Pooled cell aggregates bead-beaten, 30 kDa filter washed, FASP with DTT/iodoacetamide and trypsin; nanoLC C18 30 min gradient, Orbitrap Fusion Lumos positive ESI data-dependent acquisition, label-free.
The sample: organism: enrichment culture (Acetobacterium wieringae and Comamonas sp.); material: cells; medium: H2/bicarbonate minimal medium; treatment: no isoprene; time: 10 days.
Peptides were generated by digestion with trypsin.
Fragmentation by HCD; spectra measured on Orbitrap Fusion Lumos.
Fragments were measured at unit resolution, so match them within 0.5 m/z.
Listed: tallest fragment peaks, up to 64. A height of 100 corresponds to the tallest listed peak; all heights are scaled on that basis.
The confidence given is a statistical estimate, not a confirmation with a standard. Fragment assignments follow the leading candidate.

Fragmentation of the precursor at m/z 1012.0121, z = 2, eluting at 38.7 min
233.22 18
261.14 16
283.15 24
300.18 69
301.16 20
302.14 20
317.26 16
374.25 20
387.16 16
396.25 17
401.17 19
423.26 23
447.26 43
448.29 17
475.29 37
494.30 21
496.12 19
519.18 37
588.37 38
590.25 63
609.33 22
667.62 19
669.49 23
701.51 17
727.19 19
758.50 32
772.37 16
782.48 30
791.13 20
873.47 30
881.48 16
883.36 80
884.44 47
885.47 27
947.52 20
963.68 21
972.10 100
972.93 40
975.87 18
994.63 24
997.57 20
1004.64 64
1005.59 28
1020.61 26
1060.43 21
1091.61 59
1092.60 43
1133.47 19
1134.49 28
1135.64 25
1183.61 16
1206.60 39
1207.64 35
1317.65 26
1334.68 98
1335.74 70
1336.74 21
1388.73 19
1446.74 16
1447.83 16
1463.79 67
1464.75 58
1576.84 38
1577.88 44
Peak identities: y3 at 317.26; y9 at 1004.64; y10 at 1091.61; y11 at 1206.60; y13 at 1334.68; y14 at 1463.79; y15 at 1576.84; b3 at 300.18; b4 at 447.26; y13-NH3 at 1317.65; y14-NH3 at 1446.74; b3-NH3 at 283.15; b4 isotope at 448.29; y9 isotope at 1005.59; y10 isotope at 1092.60; y11 isotope at 1207.64; y13 isotope at 1335.74; y14-NH3 isotope at 1447.83; y14 isotope at 1464.75; y15 isotope at 1577.88
Likeliest peptide: DALFIEGADSPYTNIVAAR
Confidence: strong
Chemical formula: C90H139N23O30
Bond coverage: 8 of 18
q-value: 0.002
Measured neutral mass: 2022.010 Da
Order taken from the database: D1-L3, G7-A8, P11-V16, A17-R19